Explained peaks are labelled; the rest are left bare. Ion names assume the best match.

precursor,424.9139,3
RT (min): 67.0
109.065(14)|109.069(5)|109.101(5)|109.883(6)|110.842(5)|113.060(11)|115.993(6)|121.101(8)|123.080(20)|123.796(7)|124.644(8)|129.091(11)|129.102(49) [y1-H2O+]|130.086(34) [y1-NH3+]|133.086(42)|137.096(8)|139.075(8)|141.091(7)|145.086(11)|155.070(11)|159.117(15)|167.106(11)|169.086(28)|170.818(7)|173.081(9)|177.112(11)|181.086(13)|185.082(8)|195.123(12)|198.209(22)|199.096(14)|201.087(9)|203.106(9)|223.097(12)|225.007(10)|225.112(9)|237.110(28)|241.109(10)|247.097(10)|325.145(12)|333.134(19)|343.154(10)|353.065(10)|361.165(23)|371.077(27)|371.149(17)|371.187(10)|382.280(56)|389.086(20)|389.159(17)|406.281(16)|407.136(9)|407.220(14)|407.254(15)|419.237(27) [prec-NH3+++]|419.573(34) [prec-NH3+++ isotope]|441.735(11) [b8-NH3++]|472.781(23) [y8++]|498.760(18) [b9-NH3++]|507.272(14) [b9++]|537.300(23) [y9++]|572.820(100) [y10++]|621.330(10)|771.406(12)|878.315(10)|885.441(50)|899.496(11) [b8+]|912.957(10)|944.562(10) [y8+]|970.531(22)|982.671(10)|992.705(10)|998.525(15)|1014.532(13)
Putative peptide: KAEATRLENIK
Match confidence: 0.99
Modified residues: none; Molecular formula: C54H97N17O18; Error: +0.1 ppm; Backbone bonds with an ion: 5 of 10; Order not shown by the fragments: A4-E8, I10-K11

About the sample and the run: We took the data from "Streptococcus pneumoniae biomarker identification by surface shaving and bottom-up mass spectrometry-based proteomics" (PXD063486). The sample was sourced from Streptococcus pneumoniae. Sample conditions: strain: CCUG 17113; material: intact cells (surface-shaved peptides); medium: Columbia agar with 5% horse blood; time: 18 h (stationary phase); extract: trypsin surface shaving; method: Orbitrap Fusion Lumos, DDA. The proteins were cleaved with trypsin.